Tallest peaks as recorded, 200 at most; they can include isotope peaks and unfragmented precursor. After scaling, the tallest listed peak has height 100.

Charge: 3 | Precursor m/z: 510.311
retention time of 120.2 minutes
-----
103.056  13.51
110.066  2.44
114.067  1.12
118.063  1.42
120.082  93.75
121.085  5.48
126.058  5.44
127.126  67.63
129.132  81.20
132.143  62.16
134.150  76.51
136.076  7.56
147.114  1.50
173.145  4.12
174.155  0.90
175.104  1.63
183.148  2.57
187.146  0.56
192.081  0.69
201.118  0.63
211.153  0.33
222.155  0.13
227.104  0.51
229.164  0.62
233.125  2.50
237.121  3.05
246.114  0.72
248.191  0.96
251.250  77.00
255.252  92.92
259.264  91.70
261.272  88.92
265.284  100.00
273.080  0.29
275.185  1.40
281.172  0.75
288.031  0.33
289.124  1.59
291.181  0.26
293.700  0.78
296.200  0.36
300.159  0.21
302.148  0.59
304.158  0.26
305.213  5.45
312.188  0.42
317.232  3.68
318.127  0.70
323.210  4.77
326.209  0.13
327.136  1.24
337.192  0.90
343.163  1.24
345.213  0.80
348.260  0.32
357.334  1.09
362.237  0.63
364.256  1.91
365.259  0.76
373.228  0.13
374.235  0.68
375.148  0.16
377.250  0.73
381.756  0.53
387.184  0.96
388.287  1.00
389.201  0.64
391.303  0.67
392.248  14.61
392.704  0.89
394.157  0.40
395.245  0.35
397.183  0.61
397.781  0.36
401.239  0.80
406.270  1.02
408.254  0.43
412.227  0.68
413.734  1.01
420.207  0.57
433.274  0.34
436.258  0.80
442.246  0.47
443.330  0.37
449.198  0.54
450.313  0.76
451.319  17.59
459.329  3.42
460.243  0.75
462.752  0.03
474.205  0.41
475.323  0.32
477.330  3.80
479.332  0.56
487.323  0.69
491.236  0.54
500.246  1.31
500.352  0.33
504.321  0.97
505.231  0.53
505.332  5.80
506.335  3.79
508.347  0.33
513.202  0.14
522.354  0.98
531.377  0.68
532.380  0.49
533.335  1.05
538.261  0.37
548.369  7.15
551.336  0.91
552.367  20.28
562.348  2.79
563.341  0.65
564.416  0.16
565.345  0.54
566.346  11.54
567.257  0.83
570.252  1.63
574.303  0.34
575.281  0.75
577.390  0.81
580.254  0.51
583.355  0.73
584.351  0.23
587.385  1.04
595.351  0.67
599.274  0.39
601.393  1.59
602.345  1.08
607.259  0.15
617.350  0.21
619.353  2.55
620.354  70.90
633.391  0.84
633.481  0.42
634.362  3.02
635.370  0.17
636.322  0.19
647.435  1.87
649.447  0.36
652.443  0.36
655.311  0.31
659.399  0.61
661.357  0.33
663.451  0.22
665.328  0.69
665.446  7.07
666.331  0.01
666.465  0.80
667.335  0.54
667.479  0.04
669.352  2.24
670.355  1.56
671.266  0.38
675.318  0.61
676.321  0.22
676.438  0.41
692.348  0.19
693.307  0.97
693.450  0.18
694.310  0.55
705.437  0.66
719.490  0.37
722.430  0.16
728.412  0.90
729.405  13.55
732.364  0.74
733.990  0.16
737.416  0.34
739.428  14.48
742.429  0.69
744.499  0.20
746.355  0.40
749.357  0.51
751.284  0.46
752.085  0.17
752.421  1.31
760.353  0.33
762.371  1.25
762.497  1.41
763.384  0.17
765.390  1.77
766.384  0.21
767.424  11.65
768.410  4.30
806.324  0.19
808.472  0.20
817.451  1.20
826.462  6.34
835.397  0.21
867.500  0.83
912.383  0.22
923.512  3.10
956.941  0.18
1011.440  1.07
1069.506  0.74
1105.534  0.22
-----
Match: (+304.21)-SIDFPLTK(+304.21) 0.99
Mods: a TMTpro tag on the N-terminus and a TMTpro tag on K8
Bond coverage: 7 of 7
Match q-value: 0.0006
Source protein: CAAX prenyl protease (Zmpste24, G3HCM4)
Measured neutral mass: 1527.911 Da
Interpreted peaks: 120.082 = F immonium, 121.085 = F immonium M+1, 127.126 = tag reporter, 129.132 = tag reporter, 132.143 = tag reporter, 134.150 = tag reporter, 305.213 = cleaved tag, 364.256 = a1, 365.259 = a1 M+1, 381.756 = y4 2+, 392.248 = b1, 451.319 = y1, 477.330 = a2, 487.323 = b2-H2O, 505.332 = b2, 506.335 = b2 M+1, 552.367 = y2, 602.345 = b3-H2O, 620.354 = b3, 647.435 = y3-H2O, 665.446 = y3, 739.428 = a4, 744.499 = y4-H2O, 762.497 = y4, 767.424 = b4

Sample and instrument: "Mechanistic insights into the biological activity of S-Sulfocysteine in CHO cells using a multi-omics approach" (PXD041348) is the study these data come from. The sample was taken from Cricetulus griseus. Conditions of this sample: run type: fraction series; strain: CHO-K1 GS; material: cells; extract: tryptic peptides, high pH reversed-phase fraction; fraction: fraction 3. The protease used was trypsin. Note that the instrument was timsTOF Pro.